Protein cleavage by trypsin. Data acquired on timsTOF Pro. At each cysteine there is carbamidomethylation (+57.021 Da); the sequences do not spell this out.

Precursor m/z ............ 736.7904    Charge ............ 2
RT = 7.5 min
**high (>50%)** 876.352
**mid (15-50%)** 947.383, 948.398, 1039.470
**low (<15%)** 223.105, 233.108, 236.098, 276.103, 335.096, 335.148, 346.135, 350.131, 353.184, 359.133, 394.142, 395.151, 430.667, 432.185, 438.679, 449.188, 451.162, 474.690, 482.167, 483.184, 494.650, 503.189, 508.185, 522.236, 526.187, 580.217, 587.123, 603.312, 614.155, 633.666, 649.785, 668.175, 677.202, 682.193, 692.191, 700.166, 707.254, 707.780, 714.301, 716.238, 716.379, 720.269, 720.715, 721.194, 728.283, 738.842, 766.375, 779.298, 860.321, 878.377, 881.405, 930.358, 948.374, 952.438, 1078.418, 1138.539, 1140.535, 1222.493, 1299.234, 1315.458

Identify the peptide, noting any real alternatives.
SYGSMAPSNENCR
P(correct): 99%
Alternative assignments: nothing close

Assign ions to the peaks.
335.148 → y2
449.188 → y3
779.298 → y6
876.352 → y7
438.679 → y7(2+)
947.383 → y8
1078.418 → y9
1222.493 → y11
395.151 → b4
526.187 → b5
930.358 → y8-17
508.185 → b5-18
223.105 → a2
728.283 → precursor-17(2+)
Probable second peptide in the scan: SSCVSADYQTAQR, charge 2, m/z 736.82; its peaks: b3 335.096, y5 603.312, b7 707.254, y6 766.375, y7 881.405, y8 952.438, y9 1039.470, y10 1138.539